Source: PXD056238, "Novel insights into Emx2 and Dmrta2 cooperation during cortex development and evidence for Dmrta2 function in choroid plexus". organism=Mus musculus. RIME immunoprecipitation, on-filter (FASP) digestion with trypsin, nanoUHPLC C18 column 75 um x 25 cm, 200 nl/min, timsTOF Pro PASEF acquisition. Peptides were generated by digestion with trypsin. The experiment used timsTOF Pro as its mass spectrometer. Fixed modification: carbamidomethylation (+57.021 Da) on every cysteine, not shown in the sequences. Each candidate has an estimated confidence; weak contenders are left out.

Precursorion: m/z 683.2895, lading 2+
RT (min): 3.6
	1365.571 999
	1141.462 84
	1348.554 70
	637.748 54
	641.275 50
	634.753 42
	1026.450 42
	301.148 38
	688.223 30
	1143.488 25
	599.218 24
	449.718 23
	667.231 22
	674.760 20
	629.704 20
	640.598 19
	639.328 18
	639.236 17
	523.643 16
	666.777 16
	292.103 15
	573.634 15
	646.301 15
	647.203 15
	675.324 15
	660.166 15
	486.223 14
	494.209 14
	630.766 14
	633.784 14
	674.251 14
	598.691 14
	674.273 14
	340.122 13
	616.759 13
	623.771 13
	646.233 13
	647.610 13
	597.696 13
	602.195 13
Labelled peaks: prec at 1365.571, y12 at 1141.462, y11 at 1026.450, b5 at 494.209, y13-18^2+ at 630.766, prec-18^2+ at 674.273, b3 at 340.122
Suggested sequence: SHDGPGGNMGSGHR (60%)
Precursor neutral mass: 1364.564 Da